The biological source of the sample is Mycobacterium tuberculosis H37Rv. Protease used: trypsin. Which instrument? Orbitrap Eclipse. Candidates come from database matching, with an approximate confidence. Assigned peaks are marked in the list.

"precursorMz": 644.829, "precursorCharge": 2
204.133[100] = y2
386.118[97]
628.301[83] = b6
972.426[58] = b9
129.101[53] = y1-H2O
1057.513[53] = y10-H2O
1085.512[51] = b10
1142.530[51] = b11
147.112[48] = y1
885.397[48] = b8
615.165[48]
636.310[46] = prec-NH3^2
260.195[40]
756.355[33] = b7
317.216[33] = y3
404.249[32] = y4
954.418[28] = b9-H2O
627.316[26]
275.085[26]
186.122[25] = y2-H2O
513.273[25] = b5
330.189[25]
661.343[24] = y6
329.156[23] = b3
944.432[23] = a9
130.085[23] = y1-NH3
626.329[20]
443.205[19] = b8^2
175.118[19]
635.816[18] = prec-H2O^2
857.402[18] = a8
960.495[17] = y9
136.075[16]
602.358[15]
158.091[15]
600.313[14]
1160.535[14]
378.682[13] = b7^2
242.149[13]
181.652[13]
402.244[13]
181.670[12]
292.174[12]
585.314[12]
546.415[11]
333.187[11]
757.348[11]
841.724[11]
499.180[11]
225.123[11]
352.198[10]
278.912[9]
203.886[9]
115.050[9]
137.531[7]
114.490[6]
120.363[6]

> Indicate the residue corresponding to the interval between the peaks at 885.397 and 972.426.
Gap 87.029: serine (S), residue mass 87.032.

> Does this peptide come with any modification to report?
No modification to report.

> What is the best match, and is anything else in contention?
1. RGDLADQESLGK: 99%

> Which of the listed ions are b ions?
b3, b5, b6, b7, b8, b9, b10 and b11.

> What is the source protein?
Transcriptional regulatory protein (Rv0818, O53830), residues 115 to 126.

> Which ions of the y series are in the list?
y1, y2, y3, y4, y6 and y9.